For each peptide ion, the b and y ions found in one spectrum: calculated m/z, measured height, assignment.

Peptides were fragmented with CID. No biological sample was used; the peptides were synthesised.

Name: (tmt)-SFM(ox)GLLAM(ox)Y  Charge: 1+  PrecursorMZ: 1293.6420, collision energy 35
464.271,"0.07" b(2)
611.306,"0.11" b(3)
668.328,"0.08" b(4)
683.343,"0.01" y(6)
781.412,"0.43" b(5)
830.379,"0.52" y(7)
894.496,"0.80" b(6)
965.533,"1.00" b(7)
977.447,"0.04" y(8)
1112.568,"0.62" b(8)

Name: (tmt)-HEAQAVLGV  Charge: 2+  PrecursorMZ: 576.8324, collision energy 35
288.192,"0.09" y(3)
348.187,"0.04" b(4) 2+
383.706,"0.31" b(5) 2+
387.260,"0.02" y(4)
433.240,"1.00" b(6) 2+
458.297,"0.01" y(5)
489.782,"0.78" b(7) 2+
518.293,"0.66" b(8) 2+
567.309,"0.06" b(3)
695.367,"0.03" b(4)
766.405,"0.06" b(5)
786.436,"0.02" y(8)
865.473,"0.29" b(6)
978.557,"0.01" b(7)

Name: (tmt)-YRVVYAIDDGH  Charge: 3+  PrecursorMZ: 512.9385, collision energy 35
156.077,"0.08" y(1)
213.098,"0.07" y(2)
275.171,"0.02" b(2) 2+
328.125,"0.06" y(3)
374.239,"0.01" b(4) 2+
443.152,"0.02" y(4)
455.771,"0.02" b(5) 2+
491.290,"0.13" b(6) 2+
494.740,"0.06" y(9) 2+
547.832,"0.03" b(7) 2+
556.236,"0.04" y(5)
572.791,"0.02" y(10) 2+
605.345,"0.41" b(8) 2+
627.273,"0.09" y(6)
648.403,"0.01" b(3)
662.859,"0.71" b(9) 2+
691.369,"1.00" b(10) 2+
747.471,"0.02" b(4)

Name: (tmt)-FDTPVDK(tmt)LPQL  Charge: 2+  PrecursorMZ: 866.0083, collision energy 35
357.213,"0.08" y(3)
377.239,"0.07" b(1)
470.297,"0.01" y(4)
471.795,"0.09" y(6) 2+
492.266,"0.60" b(2)
593.313,"0.19" b(3)
631.363,"0.38" b(7) 2+
687.905,"1.00" b(8) 2+
690.366,"0.01" b(4)
736.432,"0.09" b(9) 2+
789.434,"0.08" b(5)
800.461,"0.59" b(10) 2+
827.555,"0.57" y(5)
904.461,"0.64" b(6)
942.582,"0.07" y(6)
1041.651,"0.01" y(7)
1138.703,"0.25" y(8)
1239.751,"0.32" y(9)
1261.719,"0.06" b(7)
1354.778,"0.06" y(10)
1374.803,"0.15" b(8)

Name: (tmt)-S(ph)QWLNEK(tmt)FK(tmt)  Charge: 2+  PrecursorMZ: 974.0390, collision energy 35
376.276,"0.42" y(1)
397.169,"0.11" b(1)
505.326,"0.03" y(4) 2+
523.344,"0.29" y(2)
562.347,"0.03" y(5) 2+
618.889,"0.05" y(6) 2+
711.306,"0.10" b(3)
712.871,"0.10" b(7) 2+
775.958,"0.79" y(8) 2+
786.405,"0.92" b(8) 2+
824.391,"0.30" b(4)
880.602,"1.00" y(3)
938.433,"0.24" b(5)
1009.645,"0.34" y(4)
1067.476,"0.39" b(6)
1123.688,"0.60" y(5)
1236.772,"0.33" y(6)
1422.851,"0.29" y(7)
1424.734,"0.14" b(7)
1550.910,"0.37" y(8)
1571.802,"0.14" b(8)

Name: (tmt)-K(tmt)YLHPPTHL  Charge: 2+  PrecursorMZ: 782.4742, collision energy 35
269.161,"0.03" y(2)
370.208,"0.01" y(3)
467.261,"0.05" y(4)
489.264,"0.01" y(8) 2+
500.821,"0.05" b(4) 2+
549.347,"0.03" b(5) 2+
564.314,"0.90" y(5)
587.428,"0.04" b(1)
648.397,"0.05" b(7) 2+
701.373,"0.04" y(6)
716.927,"0.28" b(8) 2+
750.491,"0.11" b(2)
863.576,"0.13" b(3)
977.520,"0.02" y(8)
1000.634,"1.00" b(4)
1097.687,"0.02" b(5)
1295.788,"0.01" b(7)

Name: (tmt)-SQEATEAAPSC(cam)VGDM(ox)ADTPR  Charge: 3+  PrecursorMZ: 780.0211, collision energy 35
272.172,"0.20" y(2)
373.219,"0.28" y(3)
411.177,"0.01" y(7) 2+
445.261,"0.02" b(2)
488.246,"0.07" y(4)
489.221,"0.04" y(9) 2+
559.283,"0.06" y(5)
569.237,"0.04" y(10) 2+
574.303,"0.05" b(3)
612.753,"0.03" y(11) 2+
645.341,"0.07" b(4)
661.279,"0.79" y(12) 2+
696.798,"0.11" y(13) 2+
706.319,"0.08" y(6)
732.316,"0.03" y(14) 2+
746.388,"0.08" b(5)
796.838,"0.01" y(15) 2+
821.346,"0.07" y(7)
847.361,"0.02" y(16) 2+
875.431,"0.11" b(6)
878.367,"0.22" y(8)
882.880,"0.01" y(17) 2+
946.468,"0.22" b(7)
947.401,"0.08" y(18) 2+
977.436,"0.06" y(9)
1011.431,"0.01" y(19) 2+
1017.505,"1.00" b(8)
1114.558,"0.01" b(9)
1137.466,"0.03" y(10)
1201.590,"0.03" b(10)
1224.498,"0.01" y(11)
1321.551,"0.21" y(12)
1361.620,"0.02" b(11)
1392.588,"0.01" y(13)
1460.689,"0.03" b(12)

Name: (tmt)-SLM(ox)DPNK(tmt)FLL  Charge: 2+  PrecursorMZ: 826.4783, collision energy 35
430.286,"0.09" b(2)
630.855,"0.09" b(7) 2+
692.349,"0.61" b(4)
704.389,"0.22" b(8) 2+
749.512,"0.04" y(4)
760.931,"0.61" b(9) 2+
960.608,"1.00" y(6)
1222.670,"0.04" y(8)

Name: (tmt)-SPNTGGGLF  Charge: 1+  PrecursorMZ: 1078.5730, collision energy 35
317.202,"0.06" b(1)
528.298,"0.12" b(3)
551.282,"0.06" y(6)
629.346,"0.17" b(4)
665.325,"0.01" y(7)
686.367,"0.16" b(5)
743.389,"0.18" b(6)
762.378,"0.78" y(8)
800.410,"0.58" b(7)
913.494,"1.00" b(8)

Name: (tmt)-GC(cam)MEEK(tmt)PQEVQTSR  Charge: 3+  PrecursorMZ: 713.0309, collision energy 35
262.151,"0.02" y(2)
287.192,"0.04" b(1)
363.199,"0.04" y(3)
447.222,"0.09" b(2)
472.743,"0.08" y(8) 2+
491.257,"0.09" y(4)
578.263,"0.08" b(3)
590.326,"0.49" y(5)
597.307,"0.93" b(6) 2+
645.833,"0.08" b(7) 2+
651.372,"0.95" y(9) 2+
719.368,"0.05" y(6)
774.384,"1.00" b(9) 2+
780.415,"0.08" y(11) 2+
823.918,"0.51" b(10) 2+
836.348,"0.44" b(5)
845.935,"0.14" y(12) 2+
847.427,"0.07" y(7)
887.947,"0.45" b(11) 2+
925.951,"0.13" y(13) 2+
938.471,"0.16" b(12) 2+
944.480,"0.76" y(8)
981.987,"0.43" b(13) 2+
1193.606,"0.06" b(6)
1301.737,"0.02" y(9)

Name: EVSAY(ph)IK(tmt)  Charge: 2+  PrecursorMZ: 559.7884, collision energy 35
229.118,"0.05" b(2)
316.150,"0.02" b(3)
376.276,"0.46" y(1)
387.187,"0.03" b(4)
402.217,"0.37" y(4) 2+
445.733,"1.00" y(5) 2+
489.360,"0.42" y(2)
495.267,"0.01" y(6) 2+
630.217,"0.05" b(5)
732.389,"0.33" y(3)
743.301,"0.05" b(6)
803.427,"0.07" y(4)
890.459,"0.13" y(5)

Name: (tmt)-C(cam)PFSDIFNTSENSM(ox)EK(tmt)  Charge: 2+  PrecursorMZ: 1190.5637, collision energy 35
376.276,"0.09" y(1)
390.201,"0.22" b(1)
487.254,"0.02" b(2)
505.318,"0.06" y(2)
634.322,"0.08" b(3)
652.354,"0.02" y(3)
721.354,"0.08" b(4)
739.386,"0.08" y(4)
830.390,"0.01" y(12) 2+
836.381,"1.00" b(5)
853.429,"0.10" y(5)
947.441,"0.01" y(14) 2+
949.465,"0.28" b(6)
982.471,"0.04" y(6)
995.967,"0.10" y(15) 2+
1069.503,"0.16" y(7)
1096.533,"0.22" b(7)
1170.551,"0.07" y(8)
1210.576,"0.14" b(8)
1284.594,"0.13" y(9)
1311.624,"0.10" b(9)
1398.656,"0.04" b(10)
1431.662,"0.18" y(10)
1527.699,"0.18" b(11)
1544.746,"0.30" y(11)
1641.742,"0.08" b(12)
1659.773,"0.06" y(12)
1728.774,"0.05" b(13)
1746.805,"0.04" y(13)
1875.809,"0.01" b(14)
1990.927,"0.15" y(15)

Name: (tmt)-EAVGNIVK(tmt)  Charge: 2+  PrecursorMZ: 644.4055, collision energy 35
359.213,"0.45" b(1)
376.276,"1.00" y(1)
380.250,"0.02" y(5) 2+
429.784,"0.05" y(6) 2+
430.250,"0.57" b(2)
465.303,"0.02" y(7) 2+
475.344,"0.43" y(2)
529.318,"0.63" b(3)
586.340,"0.25" b(4)
588.428,"0.25" y(3)
700.383,"0.40" b(5)
702.471,"0.22" y(4)
759.493,"0.89" y(5)
813.467,"0.48" b(6)
858.561,"0.35" y(6)
912.535,"0.49" b(7)
929.598,"0.45" y(7)